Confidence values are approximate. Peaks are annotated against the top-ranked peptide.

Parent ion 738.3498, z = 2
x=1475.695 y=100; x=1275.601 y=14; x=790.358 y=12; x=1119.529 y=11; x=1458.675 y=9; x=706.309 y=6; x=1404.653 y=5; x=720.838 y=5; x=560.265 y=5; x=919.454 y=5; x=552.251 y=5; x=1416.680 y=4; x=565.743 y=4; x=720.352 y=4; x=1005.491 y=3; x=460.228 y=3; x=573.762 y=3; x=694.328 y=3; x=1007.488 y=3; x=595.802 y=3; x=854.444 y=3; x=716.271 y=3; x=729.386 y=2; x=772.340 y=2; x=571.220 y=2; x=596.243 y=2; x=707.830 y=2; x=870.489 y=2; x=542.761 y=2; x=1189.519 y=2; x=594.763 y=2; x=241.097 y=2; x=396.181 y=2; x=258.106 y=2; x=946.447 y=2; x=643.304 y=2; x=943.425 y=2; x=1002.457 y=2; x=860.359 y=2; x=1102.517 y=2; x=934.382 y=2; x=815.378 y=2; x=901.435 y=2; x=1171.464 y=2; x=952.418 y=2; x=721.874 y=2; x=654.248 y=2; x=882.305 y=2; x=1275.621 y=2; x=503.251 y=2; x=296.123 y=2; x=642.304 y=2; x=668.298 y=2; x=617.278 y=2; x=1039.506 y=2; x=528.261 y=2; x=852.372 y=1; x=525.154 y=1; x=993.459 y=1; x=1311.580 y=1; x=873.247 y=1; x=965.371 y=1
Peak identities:
790.358  y6
1005.491  y8 +SK
503.251  y8^2
1119.529  y9 +N
560.265  y9^2
1275.621  y11 +GV
1404.653  y12 +E
258.106  b3 +AEG
815.378  b8
594.763  b11^2 +DEE
643.304  y5-H2O
772.340  y6-H2O
901.435  y7-NH3
1102.517  y9-NH3
694.328  y12-NH3^2
1171.464  b11-NH3
1475.695  p
Top hit: AEGVNSKEDEELR (secure)
PTMs: none; Molecular formula: C59H98N18O26; Error: -3.3 ppm; Intensity explained: 55%; Cleavages seen: 8 of 12; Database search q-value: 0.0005; Taxon: Mus musculus

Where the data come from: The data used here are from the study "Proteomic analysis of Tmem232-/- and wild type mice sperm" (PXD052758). Organism of origin: Mus musculus. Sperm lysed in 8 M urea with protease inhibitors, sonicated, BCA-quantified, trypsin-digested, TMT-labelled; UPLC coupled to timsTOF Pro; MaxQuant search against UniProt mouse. Sample details: material: sperm from caudal epididymis; time: 8 weeks old; multiplexed genotypes: Tmem232 knockout and wild type. The protease here was trypsin. For these measurements the instrument was timsTOF Pro. Peaks come from MaxQuant's processed lists, in which most multiply charged fragments are given as 1+.